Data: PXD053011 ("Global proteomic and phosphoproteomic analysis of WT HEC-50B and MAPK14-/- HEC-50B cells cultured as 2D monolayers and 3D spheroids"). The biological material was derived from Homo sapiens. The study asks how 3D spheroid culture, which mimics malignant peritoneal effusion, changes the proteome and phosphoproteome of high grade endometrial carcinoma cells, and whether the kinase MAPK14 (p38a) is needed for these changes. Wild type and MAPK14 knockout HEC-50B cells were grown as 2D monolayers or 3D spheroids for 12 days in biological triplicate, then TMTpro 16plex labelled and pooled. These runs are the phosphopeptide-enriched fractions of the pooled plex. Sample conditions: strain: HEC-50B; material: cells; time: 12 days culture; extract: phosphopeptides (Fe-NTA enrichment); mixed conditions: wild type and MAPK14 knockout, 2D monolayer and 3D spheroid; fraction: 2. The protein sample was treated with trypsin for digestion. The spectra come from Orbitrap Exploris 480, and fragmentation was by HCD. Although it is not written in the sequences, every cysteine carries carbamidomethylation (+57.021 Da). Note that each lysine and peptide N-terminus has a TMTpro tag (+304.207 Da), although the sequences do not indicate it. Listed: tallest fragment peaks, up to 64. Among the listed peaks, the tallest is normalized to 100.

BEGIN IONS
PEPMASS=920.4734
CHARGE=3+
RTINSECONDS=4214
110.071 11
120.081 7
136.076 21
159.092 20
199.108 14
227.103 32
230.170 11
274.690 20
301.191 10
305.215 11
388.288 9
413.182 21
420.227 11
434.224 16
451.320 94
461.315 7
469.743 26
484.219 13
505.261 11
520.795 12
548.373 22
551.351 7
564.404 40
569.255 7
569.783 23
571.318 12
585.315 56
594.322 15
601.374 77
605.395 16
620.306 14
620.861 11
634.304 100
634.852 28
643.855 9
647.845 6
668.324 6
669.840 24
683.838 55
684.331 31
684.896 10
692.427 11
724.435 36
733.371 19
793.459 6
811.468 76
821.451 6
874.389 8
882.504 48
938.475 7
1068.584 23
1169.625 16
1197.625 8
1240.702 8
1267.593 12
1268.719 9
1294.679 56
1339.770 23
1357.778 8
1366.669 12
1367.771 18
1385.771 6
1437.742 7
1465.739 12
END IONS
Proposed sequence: RAS(ph)PAAAEEVVPEWASCLK [0.99]
Calculated mass: 2758.4010 Da; Cleavages seen: 15 of 18; Organism: Homo sapiens; Precursor neutral mass: 2758.398 Da; Cleavage: one end was not made by the enzyme
Ions assigned: 451.320 -> y1+ | 564.404 -> y2+ | 724.435 -> y3+ | 811.468 -> y4+ | 882.504 -> y5+ | 1068.584 -> y6+ | 1197.625 -> y7+ | 1294.679 -> y8+ | 647.845 -> y8++ | 461.315 -> b1+ | 434.224 -> b5++ | 938.475 -> b6+ | 469.743 -> b6++ | 505.261 -> b7++ | 569.783 -> b8++ | 1267.593 -> b9+ | 634.304 -> b9++ | 1366.669 -> b10+ | 683.838 -> b10++ | 1465.739 -> b11+ | 733.371 -> b11++ | 793.459 -> y4-H2O+ | 601.374 -> b3-H3PO4+ | 301.191 -> b3-H3PO4++ | 520.795 -> b8-H3PO4++ | 1169.625 -> b9-H3PO4+ | 585.315 -> b9-H3PO4++ | 634.852 -> b10-H3PO4++ | 1367.771 -> b11-H3PO4+ | 1437.742 -> a11+ | 199.108 -> int(PE-CO) | 227.103 -> int(PE) | 413.182 -> int(PEW) | 484.219 -> int(PEWA) | 569.255 -> int(PAAAEE) | 159.092 -> Imm-W | 305.215 -> intact tag